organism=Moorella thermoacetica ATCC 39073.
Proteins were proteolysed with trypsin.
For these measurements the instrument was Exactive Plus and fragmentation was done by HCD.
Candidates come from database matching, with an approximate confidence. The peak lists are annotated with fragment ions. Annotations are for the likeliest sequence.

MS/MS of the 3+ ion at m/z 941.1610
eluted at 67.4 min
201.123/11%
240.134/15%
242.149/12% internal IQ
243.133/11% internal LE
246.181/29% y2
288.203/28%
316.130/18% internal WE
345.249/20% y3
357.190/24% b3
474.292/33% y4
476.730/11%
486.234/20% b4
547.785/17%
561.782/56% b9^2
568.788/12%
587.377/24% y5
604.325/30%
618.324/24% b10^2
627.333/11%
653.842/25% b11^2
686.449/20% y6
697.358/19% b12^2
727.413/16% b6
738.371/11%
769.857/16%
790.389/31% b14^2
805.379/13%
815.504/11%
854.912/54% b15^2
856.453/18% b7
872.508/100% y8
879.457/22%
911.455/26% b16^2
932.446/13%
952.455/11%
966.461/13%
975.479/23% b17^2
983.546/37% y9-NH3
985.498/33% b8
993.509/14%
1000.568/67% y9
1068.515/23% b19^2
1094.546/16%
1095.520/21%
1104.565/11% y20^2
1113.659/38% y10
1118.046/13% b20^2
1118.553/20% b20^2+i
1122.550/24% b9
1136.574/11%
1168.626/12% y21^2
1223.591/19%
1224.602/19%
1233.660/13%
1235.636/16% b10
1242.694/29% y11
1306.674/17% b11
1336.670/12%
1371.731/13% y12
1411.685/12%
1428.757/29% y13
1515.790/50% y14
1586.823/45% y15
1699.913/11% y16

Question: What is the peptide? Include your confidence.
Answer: VAWEKLEEHLASGEEIQGEVIEVVK
Assignment confidence: very high, 99%
Competing matches: none